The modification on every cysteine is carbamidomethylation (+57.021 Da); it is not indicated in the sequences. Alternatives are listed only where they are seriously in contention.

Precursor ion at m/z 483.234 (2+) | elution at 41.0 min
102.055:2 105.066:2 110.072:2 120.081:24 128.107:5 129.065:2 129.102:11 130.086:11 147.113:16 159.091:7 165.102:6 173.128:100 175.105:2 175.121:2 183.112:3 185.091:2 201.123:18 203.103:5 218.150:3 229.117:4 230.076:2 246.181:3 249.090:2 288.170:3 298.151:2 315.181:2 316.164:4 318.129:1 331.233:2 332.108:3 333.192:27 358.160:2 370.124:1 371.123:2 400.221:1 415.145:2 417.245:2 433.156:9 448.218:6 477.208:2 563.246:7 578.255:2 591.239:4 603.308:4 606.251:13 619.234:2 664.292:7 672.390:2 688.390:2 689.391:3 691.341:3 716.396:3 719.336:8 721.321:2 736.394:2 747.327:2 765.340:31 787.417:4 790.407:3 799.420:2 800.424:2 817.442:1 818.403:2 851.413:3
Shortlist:
1. SITTDDWK 0.99
Theoretical neutral mass: 964.4502 Da
Share of listed intensity explained: 65%
Neutral mass: 964.453 Da
Order not shown by the fragments: S1-I2
Peak annotations: 147.113 (y(1)+), 333.192 (y(2)+), 448.218 (y(3)+), 563.246 (y(4)+), 664.292 (y(5)+), 765.340 (y(6)+), 201.123 (b(2)+), 129.102 (y(1)-H2O+), 130.086 (y(1)-NH3+), 315.181 (y(2)-H2O+), 316.164 (y(2)-NH3+), 747.327 (y(6)-H2O+), 183.112 (b(2)-H2O+), 173.128 (a(2)+), 185.091 (internal TT-H2O), 203.103 (internal TT), 318.129 (internal TTD), 332.108 (internal TDD), 433.156 (internal TTDD), 159.091 (imm. W)
Probably co-isolated: M(+15.99)TLADIER, 2+, precursor 482.74. Ions: 175.121 (y(1)+), 249.090 (b(2)+), 417.245 (y(3)+), 603.308 (y(5)+), 716.396 (y(6)+), 817.442 (y(7)+)

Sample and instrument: The sample under study is from Homo sapiens. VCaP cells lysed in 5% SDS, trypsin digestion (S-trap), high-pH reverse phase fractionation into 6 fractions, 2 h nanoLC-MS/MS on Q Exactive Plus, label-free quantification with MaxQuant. Conditions of this sample: strain: VCaP; material: prostate cancer cell line. For digestion, trypsin was used. The instrument was Q Exactive Plus, and the fragmentation method was HCD.